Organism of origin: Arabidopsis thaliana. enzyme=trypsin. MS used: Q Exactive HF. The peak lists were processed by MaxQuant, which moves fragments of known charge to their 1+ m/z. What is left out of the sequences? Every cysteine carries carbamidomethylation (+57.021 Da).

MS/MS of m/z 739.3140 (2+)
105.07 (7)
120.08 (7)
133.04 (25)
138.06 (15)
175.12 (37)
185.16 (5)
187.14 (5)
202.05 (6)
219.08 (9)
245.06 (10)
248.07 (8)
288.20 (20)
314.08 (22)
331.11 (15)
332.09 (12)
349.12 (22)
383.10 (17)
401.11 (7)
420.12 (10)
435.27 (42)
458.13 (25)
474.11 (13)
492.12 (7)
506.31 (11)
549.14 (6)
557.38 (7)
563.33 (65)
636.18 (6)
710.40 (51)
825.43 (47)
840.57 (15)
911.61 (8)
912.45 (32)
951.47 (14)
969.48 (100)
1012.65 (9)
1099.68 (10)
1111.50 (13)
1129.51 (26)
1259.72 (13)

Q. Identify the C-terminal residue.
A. That is arginine (R).

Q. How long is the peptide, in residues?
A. 13 residues in total.

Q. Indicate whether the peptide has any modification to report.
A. The answer is no.

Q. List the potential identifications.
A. CTSCGSDFGAFIR
Conf.: 99%

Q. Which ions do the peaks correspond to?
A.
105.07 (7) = none
120.08 (7) = Imm-F
133.04 (25) = a1
138.06 (15) = none
175.12 (37) = y1
185.16 (5) = none
187.14 (5) = none
202.05 (6) = none
219.08 (9) = none
245.06 (10) = none
248.07 (8) = internal-SC
288.20 (20) = y2
314.08 (22) = none
331.11 (15) = b3-H2O
332.09 (12) = none
349.12 (22) = b3
383.10 (17) = none
401.11 (7) = none
420.12 (10) = internal-CGSD
435.27 (42) = y3
458.13 (25) = none
474.11 (13) = none
492.12 (7) = none
506.31 (11) = y4
549.14 (6) = none
557.38 (7) = none
563.33 (65) = y5
636.18 (6) = none
710.40 (51) = y6
825.43 (47) = y7
840.57 (15) = none
911.61 (8) = none
912.45 (32) = y8
951.47 (14) = y9-H2O
969.48 (100) = y9
1012.65 (9) = none
1099.68 (10) = none
1111.50 (13) = y10-H2O
1129.51 (26) = y10
1259.72 (13) = none

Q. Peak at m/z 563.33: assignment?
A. That peak, m/z 563.33, is y5: the last 5 residues (GAFIR), charge 1+.